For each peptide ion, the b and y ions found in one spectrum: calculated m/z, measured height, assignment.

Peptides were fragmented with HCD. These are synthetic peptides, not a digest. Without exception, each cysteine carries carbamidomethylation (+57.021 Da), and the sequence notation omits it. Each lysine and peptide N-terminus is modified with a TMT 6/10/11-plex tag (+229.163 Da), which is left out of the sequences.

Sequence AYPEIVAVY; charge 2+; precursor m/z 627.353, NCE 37
-----
182.081 = 6 y1
281.150 = 3 y2
301.207 = 4 b1
464.271 = 20 b2
690.366 = 85 b4
803.450 = 100 b5
902.518 = 21 b6
973.556 = 17 b7
-----

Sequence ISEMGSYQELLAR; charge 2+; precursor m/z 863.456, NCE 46
-----
175.119 = 100 y1
246.156 = 18 y2
343.254 = 51 b1
359.240 = 10 y3
430.286 = 34 b2
472.324 = 27 y4
559.329 = 65 b3
601.367 = 5 y5
690.369 = 24 b4
729.425 = 4 y6
747.391 = 38 b5
834.423 = 50 b6
892.489 = 3 y7
997.486 = 10 b7
1036.542 = 3 y9
1125.545 = 6 b8
1167.583 = 4 y10
1254.587 = 3 b9
1296.625 = 1 y11
1383.657 = 2 y12
-----

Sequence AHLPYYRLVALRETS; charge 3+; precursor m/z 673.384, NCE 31
-----
106.050 = 9 y1
207.098 = 14 y2
276.179 = 19 b3²⁺
301.207 = 57 b1
324.705 = 13 b4²⁺
406.237 = 20 b5²⁺
438.266 = 70 b2
492.241 = 11 y4
522.812 = 9 y9²⁺
551.350 = 100 b3
565.819 = 62 b7²⁺
604.343 = 13 y10²⁺
671.895 = 20 b9²⁺
676.362 = 62 y6
707.414 = 48 b10²⁺
734.401 = 75 y12²⁺
763.956 = 29 b11²⁺
775.431 = 37 y7
790.943 = 36 y13²⁺
859.473 = 65 y14²⁺
888.515 = 58 y8
-----

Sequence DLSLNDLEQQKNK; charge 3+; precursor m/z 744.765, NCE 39
-----
345.197 = 100 b1
376.276 = 38 y1
424.292 = 13 y3²⁺
458.281 = 38 b2
488.321 = 13 y4²⁺
490.319 = 39 y2
545.313 = 47 b3
552.351 = 29 y5²⁺
616.872 = 9 y6²⁺
658.397 = 24 b4
673.414 = 52 y7²⁺
730.927 = 6 y8²⁺
772.440 = 15 b5
787.949 = 10 y9²⁺
844.491 = 6 y10²⁺
847.577 = 13 y3
871.988 = 7 b11²⁺
887.467 = 69 b6
888.007 = 11 y11²⁺
929.010 = 7 b12²⁺
944.549 = 12 y12²⁺
975.635 = 7 y4
1000.551 = 11 b7
1103.694 = 6 y5
1129.594 = 15 b8
1232.736 = 4 y6
1257.652 = 6 b9
1345.820 = 3 y7
1385.711 = 4 b10
1460.847 = 2 y8
-----

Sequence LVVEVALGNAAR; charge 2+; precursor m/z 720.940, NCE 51
-----
175.119 = 66 y1
246.156 = 9 y2
317.193 = 9 y3
343.254 = 100 b1
431.236 = 4 y4
442.323 = 65 b2
488.258 = 7 y5
541.391 = 38 b3
601.342 = 4 y6
670.434 = 85 b4
672.379 = 6 y7
769.502 = 23 b5
771.447 = 8 y8
840.539 = 14 b6
900.490 = 3 y9
999.558 = 2 y10
1098.627 = 2 y11
-----

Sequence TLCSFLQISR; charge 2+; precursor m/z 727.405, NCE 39
-----
175.119 = 66 y1
262.151 = 19 y2
331.218 = 55 b1
375.235 = 9 y3
444.302 = 29 b2
503.294 = 11 y4
604.333 = 31 b3
616.378 = 11 y5
691.365 = 47 b4
763.446 = 11 y6
838.433 = 100 b5
850.478 = 26 y7
951.517 = 59 b6
1010.509 = 45 y8
1079.576 = 49 b7
1123.593 = 43 y9
1192.660 = 9 b8
1279.692 = 17 b9
-----

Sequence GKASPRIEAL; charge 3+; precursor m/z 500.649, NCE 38
-----
132.102 = 50 y1
203.139 = 39 y2
287.192 = 6 b1
322.728 = 17 b2²⁺
332.182 = 3 y3
358.247 = 22 b3²⁺
401.763 = 100 b4²⁺
528.340 = 11 b6²⁺
601.367 = 6 y5
649.403 = 14 b8²⁺
684.922 = 8 b9²⁺
698.420 = 14 y6
785.452 = 8 y7
856.489 = 14 y8
-----

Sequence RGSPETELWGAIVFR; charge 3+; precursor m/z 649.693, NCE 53
-----
175.119 = 100 y1
193.639 = 11 b1²⁺
222.150 = 13 b2²⁺
265.666 = 16 b3²⁺
314.192 = 7 b4²⁺
322.187 = 20 y2
378.714 = 58 b5²⁺
386.271 = 20 b1
421.256 = 16 y3
429.238 = 18 b6²⁺
443.293 = 7 b2
493.759 = 20 b7²⁺
530.325 = 7 b3
534.340 = 9 y4
550.301 = 4 b8²⁺
605.377 = 9 y5
627.378 = 4 b4
662.398 = 31 y6
756.420 = 20 b5
813.446 = 9 b13²⁺
848.478 = 11 y7
857.468 = 4 b6
986.510 = 11 b7
-----

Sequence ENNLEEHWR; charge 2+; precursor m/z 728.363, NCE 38
-----
175.119 = 91 y1
359.213 = 39 b1
361.198 = 28 y2
473.256 = 19 b2
498.257 = 70 y3
548.267 = 40 b7²⁺
587.299 = 43 b3
627.300 = 50 y4
641.307 = 11 b8²⁺
700.383 = 38 b4
756.342 = 13 y5
829.425 = 65 b5
869.426 = 13 y6
958.468 = 100 b6
983.469 = 11 y7
1095.527 = 27 b7
1097.512 = 28 y8
-----